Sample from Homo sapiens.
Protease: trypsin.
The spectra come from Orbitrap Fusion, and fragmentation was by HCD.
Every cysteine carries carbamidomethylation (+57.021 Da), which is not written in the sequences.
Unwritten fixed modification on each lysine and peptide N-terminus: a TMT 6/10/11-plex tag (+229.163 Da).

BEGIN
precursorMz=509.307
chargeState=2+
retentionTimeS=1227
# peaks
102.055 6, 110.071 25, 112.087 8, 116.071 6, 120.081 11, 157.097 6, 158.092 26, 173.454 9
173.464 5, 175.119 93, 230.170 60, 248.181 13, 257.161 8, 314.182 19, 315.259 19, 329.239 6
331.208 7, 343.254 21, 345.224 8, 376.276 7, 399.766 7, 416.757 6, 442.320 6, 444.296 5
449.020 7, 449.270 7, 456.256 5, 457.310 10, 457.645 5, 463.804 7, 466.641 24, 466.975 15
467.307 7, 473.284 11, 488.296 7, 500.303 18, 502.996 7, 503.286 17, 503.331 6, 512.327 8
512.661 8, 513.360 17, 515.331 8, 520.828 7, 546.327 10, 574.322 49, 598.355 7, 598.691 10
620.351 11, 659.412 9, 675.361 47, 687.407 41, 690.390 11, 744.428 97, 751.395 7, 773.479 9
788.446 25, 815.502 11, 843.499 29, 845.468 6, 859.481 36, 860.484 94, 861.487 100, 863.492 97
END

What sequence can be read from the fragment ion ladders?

Precursor (2+) at m/z 509.307: neutral mass 1016.599 Da.

y series read C-terminus first; origin at water plus a proton (19.018):
y1 175.119: +156.101 = R
y 331.208: +156.089 = maybe R, or G + V; order not shown
y 444.296: +113.088 = L/I
y 515.331: +71.035 = A
y 675.361: +160.030 = C(+57.02)
Intact peptide (MH+) less the final y ion: 342.25 = L/I with the terminal +229.16

The b ladder begins at 1.007 (a proton) and is read from the N-terminus:
b1 343.254: +342.247 = L/I with the terminal +229.16
b2 503.286: +160.032 = C(+57.02)
b3 574.322: +71.036 = A
b4 687.407: +113.085 = L/I
b5 744.428: +57.021 = G
b6 843.499: +99.071 = V
Remainder from the last b ion to MH+ minus water: 156.10 = R

The spectrum is assigned to ICAIGVR, calculated mass 1016.600 Da. These steps cannot tell L from I.

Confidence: confident
Marked peaks: y1 175.12 | y3 331.21 | y4 444.30 | y5 515.33 | y6 675.36 | b1 343.25 | b2 503.29 | b3 574.32 | b4 687.41 | b5 744.43 | b6 843.50 | y1-NH3 158.09 | y2-NH3 257.16 | y3-NH3 314.18 | a1 315.26 | a3 546.33 | a4 659.41 | a6 815.50 | p-H2O++ 500.30 | imm(R-NH3) 112.09 | tag ion 230.17